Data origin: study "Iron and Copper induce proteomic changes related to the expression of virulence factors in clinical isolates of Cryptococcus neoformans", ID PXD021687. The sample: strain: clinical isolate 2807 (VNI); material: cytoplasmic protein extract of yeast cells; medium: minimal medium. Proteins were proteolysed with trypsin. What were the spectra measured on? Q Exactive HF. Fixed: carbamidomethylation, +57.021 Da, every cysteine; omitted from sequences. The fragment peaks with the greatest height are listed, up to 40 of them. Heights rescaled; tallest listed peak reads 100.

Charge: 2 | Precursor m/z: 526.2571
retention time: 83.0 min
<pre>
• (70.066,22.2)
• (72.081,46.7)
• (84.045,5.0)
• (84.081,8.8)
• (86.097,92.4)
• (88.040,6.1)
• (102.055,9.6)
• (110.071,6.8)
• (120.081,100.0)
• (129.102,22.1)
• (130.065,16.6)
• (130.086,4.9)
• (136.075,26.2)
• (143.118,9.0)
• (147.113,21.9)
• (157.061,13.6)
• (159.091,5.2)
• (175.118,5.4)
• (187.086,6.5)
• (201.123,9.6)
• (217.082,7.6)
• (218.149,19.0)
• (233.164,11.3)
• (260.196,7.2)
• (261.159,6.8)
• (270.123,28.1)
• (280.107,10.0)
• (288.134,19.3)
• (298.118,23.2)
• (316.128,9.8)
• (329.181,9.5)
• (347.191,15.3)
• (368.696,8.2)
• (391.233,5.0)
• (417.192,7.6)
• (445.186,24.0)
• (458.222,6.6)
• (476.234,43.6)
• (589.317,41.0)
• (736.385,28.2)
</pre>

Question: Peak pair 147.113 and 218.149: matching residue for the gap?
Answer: Between the peaks lies a gap of 71.036, matching alanine (A), for which the residue mass is 71.037.

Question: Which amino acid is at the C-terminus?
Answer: K, lysine.

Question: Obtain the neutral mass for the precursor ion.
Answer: Take the m/z, subtract 1.00728, multiply what remains by 2, and you get 1050.500 Da.

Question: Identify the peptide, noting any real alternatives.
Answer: EWFLEEAK 0.99

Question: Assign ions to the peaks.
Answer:
| m/z | ion |
|---|---|
| 147.11 | y_1 |
| 218.15 | y_2 |
| 347.19 | y_3 |
| 476.23 | y_4 |
| 589.32 | y_5 |
| 736.39 | y_6 |
| 368.70 | y_6(2+) |
| 316.13 | b_2 |
| 129.10 | y_1-H2O |
| 130.09 | y_1-NH3 |
| 201.12 | y_2-NH3 |
| 329.18 | y_3-H2O |
| 458.22 | y_4-H2O |
| 298.12 | b_2-H2O |
| 445.19 | b_3-H2O |
| 102.06 | a_1 |
| 288.13 | a_2 |
| 233.16 | int(FL-CO) |
| 261.16 | int(FL) |
| 84.05 | imm E-H2O |
| 84.08 | imm K-NH3 |
| 86.10 | imm L/I |
| 120.08 | imm F |
| 159.09 | imm W |

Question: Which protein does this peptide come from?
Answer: Glucose-6-phosphate isomerase (CNAG_03916, J9VJ43), residues 232 to 239.

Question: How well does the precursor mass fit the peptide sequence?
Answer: Calculated m/z: 526.2584; error: -2.4 ppm.